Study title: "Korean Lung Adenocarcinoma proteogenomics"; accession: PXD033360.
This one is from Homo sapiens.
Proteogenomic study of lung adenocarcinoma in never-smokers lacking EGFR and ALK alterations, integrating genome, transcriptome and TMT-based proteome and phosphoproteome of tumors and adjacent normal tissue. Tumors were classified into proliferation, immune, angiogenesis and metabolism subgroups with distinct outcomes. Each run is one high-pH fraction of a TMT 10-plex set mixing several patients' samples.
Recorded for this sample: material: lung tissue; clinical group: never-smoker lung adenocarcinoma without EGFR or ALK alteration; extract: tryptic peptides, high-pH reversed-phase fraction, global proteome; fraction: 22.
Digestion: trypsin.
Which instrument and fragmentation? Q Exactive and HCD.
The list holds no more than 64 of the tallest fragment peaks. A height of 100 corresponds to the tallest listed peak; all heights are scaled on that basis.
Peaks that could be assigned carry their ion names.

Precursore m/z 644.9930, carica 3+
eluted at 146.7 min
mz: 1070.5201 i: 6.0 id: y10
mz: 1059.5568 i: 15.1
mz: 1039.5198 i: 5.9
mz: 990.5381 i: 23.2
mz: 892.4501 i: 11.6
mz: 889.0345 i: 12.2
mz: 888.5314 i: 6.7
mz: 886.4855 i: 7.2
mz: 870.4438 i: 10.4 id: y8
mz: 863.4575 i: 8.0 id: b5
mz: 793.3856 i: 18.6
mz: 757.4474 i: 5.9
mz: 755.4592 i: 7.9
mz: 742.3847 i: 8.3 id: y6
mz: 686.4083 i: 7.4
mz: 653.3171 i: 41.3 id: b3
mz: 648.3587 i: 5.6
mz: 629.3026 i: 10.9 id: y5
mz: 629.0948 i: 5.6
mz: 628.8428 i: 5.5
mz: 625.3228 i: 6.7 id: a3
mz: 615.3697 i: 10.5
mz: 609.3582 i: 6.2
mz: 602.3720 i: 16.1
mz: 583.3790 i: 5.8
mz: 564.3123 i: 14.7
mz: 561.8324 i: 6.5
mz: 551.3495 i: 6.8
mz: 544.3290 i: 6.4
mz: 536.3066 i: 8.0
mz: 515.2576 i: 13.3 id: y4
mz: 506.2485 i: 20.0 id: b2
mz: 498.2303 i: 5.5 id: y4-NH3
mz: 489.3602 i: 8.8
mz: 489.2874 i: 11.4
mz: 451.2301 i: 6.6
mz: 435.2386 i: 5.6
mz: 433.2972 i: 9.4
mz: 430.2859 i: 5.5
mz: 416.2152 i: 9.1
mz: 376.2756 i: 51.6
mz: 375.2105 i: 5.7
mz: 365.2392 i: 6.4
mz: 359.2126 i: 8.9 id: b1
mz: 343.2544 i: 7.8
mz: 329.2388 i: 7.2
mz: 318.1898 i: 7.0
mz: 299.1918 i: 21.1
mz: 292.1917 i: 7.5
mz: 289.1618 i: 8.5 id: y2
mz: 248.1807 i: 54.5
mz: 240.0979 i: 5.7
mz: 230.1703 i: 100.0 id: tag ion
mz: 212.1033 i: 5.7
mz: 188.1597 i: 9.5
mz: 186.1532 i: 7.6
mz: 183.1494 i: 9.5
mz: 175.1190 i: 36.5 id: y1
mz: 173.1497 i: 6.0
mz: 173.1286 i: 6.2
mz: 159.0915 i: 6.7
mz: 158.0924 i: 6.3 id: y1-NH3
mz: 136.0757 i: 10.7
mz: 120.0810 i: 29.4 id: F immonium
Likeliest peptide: (tmt)-EM(ox)FPIEAGAINPENR (prob. 99%)
Modifications: a TMT 6/10/11-plex tag on the N-terminus and oxidation on M2
Calculated monoisotopic mass: 1931.9614 Da
Precursor mass error: -2.2 ppm
Bond coverage: 10 of 14
Precursor neutral mass: 1931.957 Da